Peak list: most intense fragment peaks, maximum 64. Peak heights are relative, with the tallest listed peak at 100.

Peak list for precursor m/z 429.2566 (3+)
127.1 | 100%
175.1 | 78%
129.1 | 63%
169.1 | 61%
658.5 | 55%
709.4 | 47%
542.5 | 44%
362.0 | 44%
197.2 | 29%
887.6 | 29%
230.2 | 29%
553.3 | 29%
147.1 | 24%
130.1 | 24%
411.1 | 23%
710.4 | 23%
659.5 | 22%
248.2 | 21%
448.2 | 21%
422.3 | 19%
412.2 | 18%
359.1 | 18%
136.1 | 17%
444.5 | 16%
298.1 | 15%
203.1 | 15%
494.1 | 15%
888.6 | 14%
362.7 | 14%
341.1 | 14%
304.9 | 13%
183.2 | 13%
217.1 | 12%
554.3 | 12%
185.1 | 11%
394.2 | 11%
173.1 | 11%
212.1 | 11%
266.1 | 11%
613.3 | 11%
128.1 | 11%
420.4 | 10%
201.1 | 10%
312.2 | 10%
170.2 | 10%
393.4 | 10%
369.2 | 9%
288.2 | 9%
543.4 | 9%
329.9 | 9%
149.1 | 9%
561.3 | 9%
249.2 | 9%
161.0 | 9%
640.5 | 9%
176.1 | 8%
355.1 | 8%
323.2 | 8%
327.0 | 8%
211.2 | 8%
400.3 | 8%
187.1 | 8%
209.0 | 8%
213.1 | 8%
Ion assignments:
* 147.1 = y1
* 248.2 = y2
* 448.2 = y4
* 658.5 = y6
* 394.2 = y7(2+)
* 887.6 = y8
* 444.5 = y8(2+)
* 494.1 = y9(2+)
* 542.5 = y10(2+)
* 362.0 = y10(3+)
* 203.1 = b2
* 129.1 = y1-18
* 230.2 = y2-18
* 185.1 = b2-18
* 175.1 = a2
* 329.9 = y6(2+) or y9(3+)
* 561.3 = y5 or b11-18(2+)
* 659.5 = y6 M+1
* 888.6 = y8 M+1
Proposed peptide: AMPVTKPITVTK
Posterior probability: 0.99
Close rivals: none close
Mods: none | Error: +0.3 ppm | Bond coverage: 8 of 11 | Protein: Zinc finger protein 512B (ZNF512B, Q96KM6) | Neutral mass: 1284.748 Da

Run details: Derived from Homo sapiens. Conditions of this sample: material: cells; treatment: mock; extract: anti-V5 immunoprecipitation, in-gel tryptic digest; method: nanoLC-MS/MS, Orbitrap Fusion. Digestion was done with trypsin. The spectra were recorded with HCD fragmentation. Fragment tolerance: 0.5 m/z.